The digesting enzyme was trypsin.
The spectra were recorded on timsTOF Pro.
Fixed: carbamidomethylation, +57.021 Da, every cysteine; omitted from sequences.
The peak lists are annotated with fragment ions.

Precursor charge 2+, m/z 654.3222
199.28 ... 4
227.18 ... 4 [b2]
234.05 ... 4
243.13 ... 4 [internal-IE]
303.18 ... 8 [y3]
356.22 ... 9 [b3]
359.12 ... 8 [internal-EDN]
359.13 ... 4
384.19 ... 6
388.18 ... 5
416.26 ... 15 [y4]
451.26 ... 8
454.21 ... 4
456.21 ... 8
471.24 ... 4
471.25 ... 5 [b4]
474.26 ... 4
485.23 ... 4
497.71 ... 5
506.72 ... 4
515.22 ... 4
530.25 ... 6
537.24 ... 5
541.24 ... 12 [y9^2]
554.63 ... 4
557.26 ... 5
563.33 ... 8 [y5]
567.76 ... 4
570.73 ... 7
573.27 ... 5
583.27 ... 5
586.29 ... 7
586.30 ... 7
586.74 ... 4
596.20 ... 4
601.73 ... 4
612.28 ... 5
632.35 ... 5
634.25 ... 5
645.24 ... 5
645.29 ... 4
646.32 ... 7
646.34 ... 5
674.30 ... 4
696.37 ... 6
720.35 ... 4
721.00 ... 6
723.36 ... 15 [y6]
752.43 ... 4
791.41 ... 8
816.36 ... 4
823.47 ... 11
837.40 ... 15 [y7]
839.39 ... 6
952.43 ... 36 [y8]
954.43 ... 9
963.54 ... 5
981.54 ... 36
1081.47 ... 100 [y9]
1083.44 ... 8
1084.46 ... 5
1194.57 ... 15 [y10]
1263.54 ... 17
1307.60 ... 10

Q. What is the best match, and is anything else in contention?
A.
1. IIEDNCFIGAR, 99%